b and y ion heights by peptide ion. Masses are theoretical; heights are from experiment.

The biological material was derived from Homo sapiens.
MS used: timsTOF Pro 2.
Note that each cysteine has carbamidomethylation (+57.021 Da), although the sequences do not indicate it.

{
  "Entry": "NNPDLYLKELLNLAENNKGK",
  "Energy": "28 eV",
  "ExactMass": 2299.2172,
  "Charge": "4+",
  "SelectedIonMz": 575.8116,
  "x": [229.093,345.182,437.243,494.265,550.807,560.315,607.349,657.359,671.870,689.358,717.320,735.917,760.395,873.479,873.991,930.533,987.522,988.047,1087.542,1100.606],
  "intensity": [67,99,91,94,73,22,87,69,83,56,31,64,100,45,78,87,32,52,57,15],
  "ion": ["b(2)","y(6)²⁺","y(8)²⁺","y(9)²⁺","y(10)²⁺","y(5)","y(11)²⁺","b(11)²⁺","y(12)²⁺","y(6)","b(6)","y(13)²⁺","y(7)","y(8)","y(15)²⁺","y(16)²⁺","y(9)","y(17)²⁺","b(9)","y(10)"]
}

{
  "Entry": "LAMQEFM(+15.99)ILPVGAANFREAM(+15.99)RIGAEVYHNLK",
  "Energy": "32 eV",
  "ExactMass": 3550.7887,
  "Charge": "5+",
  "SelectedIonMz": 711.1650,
  "x": [444.228,511.299,573.270,674.362,720.339,773.430,867.374,980.458,1032.526,1093.542,1343.218],
  "intensity": [80,43,15,63,55,100,33,44,60,76,38],
  "ion": ["b(4)","y(4)","b(5)","y(5)","b(6)","y(6)","b(7)","b(8)","y(17)²⁺","b(9)","y(24)²⁺"]
}

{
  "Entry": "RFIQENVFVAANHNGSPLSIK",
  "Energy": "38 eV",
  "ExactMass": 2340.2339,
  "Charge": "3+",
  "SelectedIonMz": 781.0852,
  "x": [304.177,417.261,444.240,476.764,533.786,545.319,557.366,638.346,701.419,763.897,788.405,815.462,820.918,887.473,892.945,952.521,1019.539,1034.542,1041.529,1066.564,1098.071,1137.601,1204.647,1389.727],
  "intensity": [61,93,62,100,90,61,43,72,36,25,70,43,84,45,80,64,67,40,50,36,66,49,7,48],
  "ion": ["b(2)","b(3)","b(7)²⁺","y(9)²⁺","y(10)²⁺","b(4)","y(5)","b(11)²⁺","y(7)","b(13)²⁺","b(6)","y(8)","b(14)²⁺","b(7)","b(16)²⁺","y(9)","y(19)²⁺","b(8)","b(19)²⁺","y(10)","b(20)²⁺","y(11)","b(10)","b(12)"]
}

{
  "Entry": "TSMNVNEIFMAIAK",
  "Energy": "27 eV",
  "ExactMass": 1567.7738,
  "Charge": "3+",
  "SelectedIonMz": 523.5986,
  "x": [331.234,402.271,434.170,533.239,533.312,647.282,680.380,690.854,776.324,793.464,889.408,922.507],
  "intensity": [85,38,99,100,67,67,98,72,69,64,49,39],
  "ion": ["y(3)","y(4)","b(4)","b(5)","y(5)","b(6)","y(6)","y(12)²⁺","b(7)","y(7)","b(8)","y(8)"]
}

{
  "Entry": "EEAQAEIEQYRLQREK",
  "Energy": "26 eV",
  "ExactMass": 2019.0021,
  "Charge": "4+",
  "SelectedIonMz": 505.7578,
  "x": [259.092,415.254,458.188,496.785,529.225,560.815,625.336,658.268,681.878,746.399,781.918],
  "intensity": [21,15,17,28,8,51,100,19,44,17,46],
  "ion": ["b(2)","y(6)²⁺","b(4)","y(7)²⁺","b(5)","y(8)²⁺","y(9)²⁺","b(6)","y(10)²⁺","y(11)²⁺","y(12)²⁺"]
}

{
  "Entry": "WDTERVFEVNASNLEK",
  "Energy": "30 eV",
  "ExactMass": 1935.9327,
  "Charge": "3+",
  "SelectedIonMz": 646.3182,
  "x": [302.114,394.190,437.735,467.725,503.282,532.246,590.314,638.801,661.352,688.305,703.375,767.897,775.394,787.373,818.420,831.400,874.463,875.934,895.921,934.442,1003.505,1063.484,1150.574,1162.553,1276.596],
  "intensity": [51,80,61,39,12,56,46,70,81,59,78,59,90,28,100,46,14,71,61,47,55,6,24,62,16],
  "ion": ["b(2)","b(6)²⁺","y(8)²⁺","b(7)²⁺","y(4)","b(8)²⁺","y(5)","b(10)²⁺","y(6)","b(5)","y(12)²⁺","y(13)²⁺","y(7)","b(6)","y(14)²⁺","b(14)²⁺","y(8)","y(15)²⁺","b(15)²⁺","b(7)","y(9)","b(8)","y(10)","b(9)","b(10)"]
}

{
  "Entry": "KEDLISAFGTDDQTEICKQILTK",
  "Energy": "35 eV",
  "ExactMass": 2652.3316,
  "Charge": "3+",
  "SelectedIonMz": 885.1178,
  "x": [486.256,599.340,686.372,757.409,846.927,875.438,948.972,984.491,1028.007,1062.547,1084.549,1147.054,1198.604,1233.687,1263.126],
  "intensity": [83,28,89,36,53,29,69,100,77,49,95,91,59,42,59],
  "ion": ["b(4)","b(5)","b(6)","b(7)","y(14)²⁺","y(15)²⁺","y(16)²⁺","y(17)²⁺","y(18)²⁺","b(10)","y(19)²⁺","b(20)²⁺","y(21)²⁺","y(10)","y(22)²⁺"]
}

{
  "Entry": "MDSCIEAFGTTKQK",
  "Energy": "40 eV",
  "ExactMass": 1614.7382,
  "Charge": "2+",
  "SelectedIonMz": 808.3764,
  "x": [334.107,403.266,494.137,504.314,607.221,662.383,736.264,809.452,880.489,1009.531,1122.615,1484.705],
  "intensity": [53,43,94,58,68,100,68,59,66,60,52,44],
  "ion": ["b(3)","y(3)","b(4)","y(4)","b(5)","y(6)","b(6)","y(7)","y(8)","y(9)","y(10)","y(13)"]
}

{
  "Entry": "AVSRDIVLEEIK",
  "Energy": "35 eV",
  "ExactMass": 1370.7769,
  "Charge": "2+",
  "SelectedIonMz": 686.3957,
  "x": [258.145,260.197,389.239,518.282,529.273,631.366,642.357,741.425,854.509,983.552,1112.595,1201.679,1225.679],
  "intensity": [78,68,73,17,96,73,73,92,58,84,100,50,54],
  "ion": ["b(3)","y(2)","y(3)","y(4)","b(5)","y(5)","b(6)","b(7)","b(8)","b(9)","b(10)","y(10)","b(11)"]
}